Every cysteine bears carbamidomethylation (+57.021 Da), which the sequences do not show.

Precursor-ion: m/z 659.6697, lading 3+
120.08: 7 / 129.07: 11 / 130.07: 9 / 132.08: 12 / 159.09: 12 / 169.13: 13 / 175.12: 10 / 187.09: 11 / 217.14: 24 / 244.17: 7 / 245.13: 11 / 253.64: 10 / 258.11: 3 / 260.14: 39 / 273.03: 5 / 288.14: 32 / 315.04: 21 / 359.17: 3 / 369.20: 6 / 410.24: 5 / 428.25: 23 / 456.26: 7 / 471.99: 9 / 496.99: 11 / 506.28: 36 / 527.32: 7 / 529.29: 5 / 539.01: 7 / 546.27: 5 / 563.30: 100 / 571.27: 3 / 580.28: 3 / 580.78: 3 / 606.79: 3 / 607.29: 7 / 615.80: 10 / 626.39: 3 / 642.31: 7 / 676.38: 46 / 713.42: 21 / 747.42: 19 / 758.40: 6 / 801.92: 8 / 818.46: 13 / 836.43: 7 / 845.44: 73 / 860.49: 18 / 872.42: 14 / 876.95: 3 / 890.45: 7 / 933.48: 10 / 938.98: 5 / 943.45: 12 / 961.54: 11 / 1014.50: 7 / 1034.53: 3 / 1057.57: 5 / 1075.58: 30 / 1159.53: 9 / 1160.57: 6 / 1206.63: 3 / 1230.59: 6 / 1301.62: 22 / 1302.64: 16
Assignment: TWSSPRDLTDAAIGPAYR - confident
Monoisotopic mass: 1975.9752 Da
Cleavages seen: 11 of 17
From protein: Sialidase-2 (NEU2, Q9Y3R4)
Observed mass: 1975.987 Da
Labelled peaks: 175.12 is y1 | 506.28 is y4 | 253.64 is y4^2+ | 563.30 is y5 | 676.38 is y6 | 747.42 is y7 | 818.46 is y8 | 933.48 is y9 | 1034.53 is y10 | 758.40 is y14^2+ | 801.92 is y15^2+ | 845.44 is y16^2+ | 288.14 is b2 | 943.45 is b8 | 1159.53 is b10 | 580.28 is b10^2+ | 1230.59 is b11 | 615.80 is b11^2+ | 1301.62 is b12 | 546.27 is y5-NH3 | 836.43 is y16-H2O^2+ | 571.27 is b10-H2O^2+ | 606.79 is b11-H2O^2+ | 607.29 is b11-NH3^2+ | 642.31 is b12-H2O^2+ | 260.14 is a2 | 258.11 is internal-DAA | 159.09 is immonium W | 580.78 is b10^2+ 13C

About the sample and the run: Source species: Homo sapiens. enzyme=trypsin. Peptide fragmentation: HCD.